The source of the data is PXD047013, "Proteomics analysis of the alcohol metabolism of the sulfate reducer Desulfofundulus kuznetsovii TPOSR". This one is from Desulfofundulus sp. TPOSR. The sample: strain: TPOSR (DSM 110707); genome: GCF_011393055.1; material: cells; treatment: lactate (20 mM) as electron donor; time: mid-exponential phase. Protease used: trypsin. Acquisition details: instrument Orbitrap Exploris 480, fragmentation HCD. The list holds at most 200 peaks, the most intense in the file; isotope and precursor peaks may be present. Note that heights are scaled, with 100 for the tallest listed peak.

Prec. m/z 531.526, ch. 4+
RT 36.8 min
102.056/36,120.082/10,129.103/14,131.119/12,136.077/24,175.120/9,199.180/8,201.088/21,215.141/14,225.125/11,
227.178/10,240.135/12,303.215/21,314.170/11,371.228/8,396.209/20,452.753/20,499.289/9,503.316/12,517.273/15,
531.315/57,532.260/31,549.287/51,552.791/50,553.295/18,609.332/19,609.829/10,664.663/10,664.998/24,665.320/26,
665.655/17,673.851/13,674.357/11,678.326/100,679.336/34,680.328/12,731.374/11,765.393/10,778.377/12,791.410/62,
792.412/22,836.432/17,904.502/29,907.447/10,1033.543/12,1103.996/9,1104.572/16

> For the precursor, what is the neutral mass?
2122.075 Da = 4 × (m/z − 1.00728).

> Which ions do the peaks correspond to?
* 303.215 = y2 +RK
* 549.287 = y4 +MD
* 678.326 = y5 +E
* 791.410 = y6 +L
* 396.209 = y6^2
* 904.502 = y7 +L
* 452.753 = y7^2
* 1033.543 = y8 +E
* 517.273 = y8^2
* 1104.572 = y9 +A
* 552.791 = y9^2
* 609.332 = y10^2 +L
* 673.851 = y11^2 +E
* 731.374 = y12^2 +D
* 499.289 = b4
* 129.103 = y1-18
* 225.125 = b2-17
* 199.180 = internal LL-28
* 201.088 = internal AE
* 227.178 = internal LL
* 314.170 = internal ELA
* 102.056 = E immonium
* 136.077 = Y immonium
* 553.295 = y9^2+i
* 609.829 = y10^2+i
* 674.357 = y11^2+i
* 679.336 = y5+i
* 792.412 = y6+i

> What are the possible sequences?
LQKEYDELAELLEMDRK, probability 99%

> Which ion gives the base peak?
Assignment for m/z 678.326: y5, i.e. the last 5 residues (EMDRK), charge 1+.

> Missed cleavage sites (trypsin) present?
2 missed, following K3 and R16.

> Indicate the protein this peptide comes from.
Cell division protein ZapA (SAMN02745219_01381, A0A1M6F6M1, Desulfofundulus thermosubterraneus), residues 69 to 85.

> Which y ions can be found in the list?
y2, y4, y5, y6, y7, y8, y9, y10, y11 and y12.